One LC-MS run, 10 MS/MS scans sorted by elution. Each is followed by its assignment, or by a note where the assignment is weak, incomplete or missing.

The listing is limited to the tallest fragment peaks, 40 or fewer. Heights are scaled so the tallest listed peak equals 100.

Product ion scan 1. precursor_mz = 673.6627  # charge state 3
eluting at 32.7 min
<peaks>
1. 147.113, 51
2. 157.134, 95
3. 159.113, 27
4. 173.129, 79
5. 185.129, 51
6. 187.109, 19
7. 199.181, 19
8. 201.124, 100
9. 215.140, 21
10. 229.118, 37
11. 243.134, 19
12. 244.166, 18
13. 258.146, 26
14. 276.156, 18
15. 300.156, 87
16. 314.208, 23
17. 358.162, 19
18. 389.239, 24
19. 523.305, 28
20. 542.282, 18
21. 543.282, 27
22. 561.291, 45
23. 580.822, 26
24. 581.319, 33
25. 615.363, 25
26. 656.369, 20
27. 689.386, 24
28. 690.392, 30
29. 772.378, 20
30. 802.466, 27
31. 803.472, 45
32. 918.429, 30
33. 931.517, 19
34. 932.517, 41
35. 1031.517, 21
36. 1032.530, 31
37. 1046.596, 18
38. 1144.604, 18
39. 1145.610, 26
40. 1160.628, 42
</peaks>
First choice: VSSDNVADLHDKYSSVSVP - toss-up
Peak assignments:
mz,ion
159.113,a2
187.109,b2
215.140,y2

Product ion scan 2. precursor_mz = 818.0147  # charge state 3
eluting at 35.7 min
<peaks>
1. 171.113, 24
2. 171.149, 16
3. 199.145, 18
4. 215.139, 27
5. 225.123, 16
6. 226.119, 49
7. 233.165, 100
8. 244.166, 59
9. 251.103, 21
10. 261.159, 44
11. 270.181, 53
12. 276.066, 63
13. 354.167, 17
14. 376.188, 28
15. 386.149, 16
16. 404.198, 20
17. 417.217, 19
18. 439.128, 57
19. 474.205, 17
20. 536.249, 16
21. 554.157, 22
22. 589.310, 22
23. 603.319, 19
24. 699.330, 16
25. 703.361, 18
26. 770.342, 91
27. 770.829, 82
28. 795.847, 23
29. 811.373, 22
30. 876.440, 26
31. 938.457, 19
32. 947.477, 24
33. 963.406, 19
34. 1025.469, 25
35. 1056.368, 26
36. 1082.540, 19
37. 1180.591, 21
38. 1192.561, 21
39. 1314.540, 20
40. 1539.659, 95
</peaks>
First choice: unassigned

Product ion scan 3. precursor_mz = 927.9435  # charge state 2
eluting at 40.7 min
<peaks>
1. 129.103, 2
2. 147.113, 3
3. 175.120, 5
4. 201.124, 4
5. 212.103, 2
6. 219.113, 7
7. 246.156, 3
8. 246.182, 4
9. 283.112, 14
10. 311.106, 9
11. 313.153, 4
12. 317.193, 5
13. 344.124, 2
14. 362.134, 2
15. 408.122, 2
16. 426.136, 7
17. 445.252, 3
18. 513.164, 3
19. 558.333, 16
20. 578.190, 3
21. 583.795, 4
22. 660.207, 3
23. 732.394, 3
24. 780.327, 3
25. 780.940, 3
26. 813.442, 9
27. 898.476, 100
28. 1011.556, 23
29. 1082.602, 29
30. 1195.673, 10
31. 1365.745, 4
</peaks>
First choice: M[Oxidation]YDSM[Oxidation]LALPQDLQAAR - near certain
Monoisotopic mass: 1853.8652 Da
Taxon: Mus musculus
Peak assignments:
mz,ion
175.120,y1
246.156,y2
283.112,a2
311.106,b2
317.193,y3
362.134,b3-CH4SO
408.122,b3-H2O
426.136,b3
445.252,y4
513.164,b4
558.333,y5
660.207,b5
780.327,b7-CH4SO
898.476,y8
1011.556,y9
1082.602,y10
1195.673,y11
1365.745,y13-CH4SO

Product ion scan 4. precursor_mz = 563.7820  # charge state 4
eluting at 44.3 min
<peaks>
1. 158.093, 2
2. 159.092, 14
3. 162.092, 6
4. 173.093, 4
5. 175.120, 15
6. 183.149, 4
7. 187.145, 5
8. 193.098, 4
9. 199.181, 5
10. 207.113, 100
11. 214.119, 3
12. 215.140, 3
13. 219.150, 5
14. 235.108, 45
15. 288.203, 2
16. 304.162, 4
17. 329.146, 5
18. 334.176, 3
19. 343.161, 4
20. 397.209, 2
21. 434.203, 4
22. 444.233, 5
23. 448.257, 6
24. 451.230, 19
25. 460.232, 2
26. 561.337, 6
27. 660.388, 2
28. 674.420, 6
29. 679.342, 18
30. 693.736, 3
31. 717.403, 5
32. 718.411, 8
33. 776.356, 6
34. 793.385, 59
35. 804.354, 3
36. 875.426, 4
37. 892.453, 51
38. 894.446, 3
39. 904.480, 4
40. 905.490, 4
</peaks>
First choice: unknown

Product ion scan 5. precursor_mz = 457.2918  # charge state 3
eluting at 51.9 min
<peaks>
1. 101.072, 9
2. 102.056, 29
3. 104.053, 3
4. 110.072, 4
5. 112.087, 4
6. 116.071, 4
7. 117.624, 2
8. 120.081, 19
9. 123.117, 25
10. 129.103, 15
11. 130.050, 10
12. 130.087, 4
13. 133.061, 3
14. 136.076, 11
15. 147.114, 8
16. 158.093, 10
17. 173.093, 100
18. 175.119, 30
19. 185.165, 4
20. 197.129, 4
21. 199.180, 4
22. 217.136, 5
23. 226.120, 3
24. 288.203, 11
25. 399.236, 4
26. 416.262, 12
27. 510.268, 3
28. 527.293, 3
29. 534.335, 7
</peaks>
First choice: unknown

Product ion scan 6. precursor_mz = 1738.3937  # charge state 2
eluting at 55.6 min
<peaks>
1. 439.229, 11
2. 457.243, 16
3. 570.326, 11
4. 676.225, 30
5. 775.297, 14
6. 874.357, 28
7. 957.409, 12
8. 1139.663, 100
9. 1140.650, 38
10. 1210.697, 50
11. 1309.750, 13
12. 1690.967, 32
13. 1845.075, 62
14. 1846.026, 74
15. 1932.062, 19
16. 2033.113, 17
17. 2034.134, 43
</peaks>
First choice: NLTQIPDSDNM[Oxidation]VVTSPGPGQVVAPVSGNNLGILR - toss-up
Peak assignments:
mz,ion
439.229,b4-H2O
457.243,b4
570.326,b5
676.225,internal PDSDNM[Oxidation]
1139.663,y11
1210.697,y12
1309.750,y13
1690.967,y17
1932.062,y20
2033.113,y21

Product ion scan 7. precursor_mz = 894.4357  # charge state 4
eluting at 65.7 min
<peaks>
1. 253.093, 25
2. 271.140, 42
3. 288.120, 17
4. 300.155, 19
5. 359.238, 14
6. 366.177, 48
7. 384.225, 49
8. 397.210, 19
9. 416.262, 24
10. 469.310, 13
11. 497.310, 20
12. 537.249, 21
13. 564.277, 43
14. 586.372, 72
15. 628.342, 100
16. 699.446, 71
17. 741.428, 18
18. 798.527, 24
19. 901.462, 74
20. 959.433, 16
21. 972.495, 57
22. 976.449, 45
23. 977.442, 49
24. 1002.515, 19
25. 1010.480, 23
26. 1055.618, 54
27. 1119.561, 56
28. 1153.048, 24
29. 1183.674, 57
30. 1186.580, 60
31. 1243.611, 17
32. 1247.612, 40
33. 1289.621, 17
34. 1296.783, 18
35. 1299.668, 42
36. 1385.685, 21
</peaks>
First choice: DHLPTPGEEPLILM[Oxidation]C[Carbamidomethyl]GPPPM[Oxidation]IQFAC[Carbamidomethyl]LPNLER - very likely
Monoisotopic mass: 3573.7128 Da
Taxon: Mus musculus
Peak assignments:
mz,ion
253.093,b2
366.177,b3
537.249,b10(2+)
564.277,b5
628.342,y5
741.428,y6
901.462,y7
972.495,y8
976.449,b9
1119.561,y9
1186.580,b11
1247.612,y10
1299.668,b12

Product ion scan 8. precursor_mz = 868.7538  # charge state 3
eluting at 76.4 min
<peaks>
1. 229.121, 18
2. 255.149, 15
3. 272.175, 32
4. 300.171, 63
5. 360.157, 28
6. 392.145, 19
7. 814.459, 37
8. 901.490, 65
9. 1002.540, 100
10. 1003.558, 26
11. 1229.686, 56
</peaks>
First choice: IC[Carbamidomethyl]FDEYWTM[Oxidation]IGGITSPMANLIR - toss-up
Peak assignments:
mz,ion
392.145,internal FDE
814.459,y7
901.490,y8
1002.540,y9
1229.686,y12

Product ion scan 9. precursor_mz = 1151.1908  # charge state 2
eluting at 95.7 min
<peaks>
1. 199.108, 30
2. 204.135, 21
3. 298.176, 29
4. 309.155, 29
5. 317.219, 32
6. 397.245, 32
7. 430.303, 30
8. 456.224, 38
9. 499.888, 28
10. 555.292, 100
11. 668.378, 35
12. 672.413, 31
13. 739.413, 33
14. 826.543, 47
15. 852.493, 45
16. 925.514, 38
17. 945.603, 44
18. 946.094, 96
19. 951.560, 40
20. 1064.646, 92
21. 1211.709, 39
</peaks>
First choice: FYTPPNFVLALVLPSIVILGK - very likely
Monoisotopic mass: 2300.3548 Da
Taxon: Mus musculus
Peak assignments:
mz,ion
204.135,y2
317.219,y3
430.303,y4
826.543,y8
945.603,y18(2+)

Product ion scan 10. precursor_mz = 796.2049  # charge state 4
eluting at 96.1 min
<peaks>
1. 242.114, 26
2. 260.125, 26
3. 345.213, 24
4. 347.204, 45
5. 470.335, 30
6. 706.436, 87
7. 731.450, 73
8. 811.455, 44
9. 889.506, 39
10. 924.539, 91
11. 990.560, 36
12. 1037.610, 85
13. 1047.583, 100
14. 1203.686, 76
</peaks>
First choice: EPVSLTLALLLGGLTMGGIAAGVGTGTTALVATR - very likely
Monoisotopic mass: 3180.7792 Da
Taxon: Mus musculus
Peak assignments:
mz,ion
242.114,internal TGT-H2O
260.125,internal TGT
347.204,y3
731.450,y7
811.455,b8
889.506,y9
924.539,b9
990.560,y10
1037.610,b10
1047.583,y11
1203.686,y13

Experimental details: The sample comes from Mus musculus. Sample details: strain: GAN-KP gastric cancer cells; material: extracellular vesicles from conditioned medium. The digestion used trypsin. The peptides were measured on Q Exactive.